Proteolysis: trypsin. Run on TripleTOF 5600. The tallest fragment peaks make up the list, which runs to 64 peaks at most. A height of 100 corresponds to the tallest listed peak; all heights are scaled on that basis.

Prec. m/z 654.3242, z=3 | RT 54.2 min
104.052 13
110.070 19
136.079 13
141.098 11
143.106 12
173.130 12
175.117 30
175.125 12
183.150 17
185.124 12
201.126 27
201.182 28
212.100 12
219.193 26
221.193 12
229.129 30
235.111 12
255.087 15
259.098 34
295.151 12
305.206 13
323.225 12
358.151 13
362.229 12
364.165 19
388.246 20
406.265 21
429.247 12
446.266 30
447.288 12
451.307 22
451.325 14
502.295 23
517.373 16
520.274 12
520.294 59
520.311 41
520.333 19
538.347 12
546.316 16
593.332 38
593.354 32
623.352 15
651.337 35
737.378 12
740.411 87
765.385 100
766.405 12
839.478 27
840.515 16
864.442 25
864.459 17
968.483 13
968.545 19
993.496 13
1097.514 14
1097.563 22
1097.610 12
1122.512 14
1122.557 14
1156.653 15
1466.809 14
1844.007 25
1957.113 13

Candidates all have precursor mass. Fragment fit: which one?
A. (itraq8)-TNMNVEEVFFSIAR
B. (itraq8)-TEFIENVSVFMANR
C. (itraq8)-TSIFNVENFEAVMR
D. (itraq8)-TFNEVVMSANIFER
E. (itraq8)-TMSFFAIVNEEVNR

(itraq8)-TNMNVEEVFFSIAR, choice A. For the b and y ions, the match counts are 14 for A, 3 for B, 2 for C, 2 for D and 2 for E.

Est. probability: 99%
Peak annotations: 104.052: Imm-M, 173.130: SI-CO internal, 175.117: y1, 201.126: SI internal, 229.129: y2-NH3, 235.111: FS internal, 259.098: EE internal, 406.265: b1, 429.247: y4-NH3, 446.266: y4, 502.295: b2-H2O, 520.311: b2, 593.332: y5, 623.352: a3, 651.337: b3, 740.411: y6, 765.385: b4, 839.478: y7, 864.459: b5, 968.545: y8, 993.496: b6, 1097.563: y9, 1122.557: b7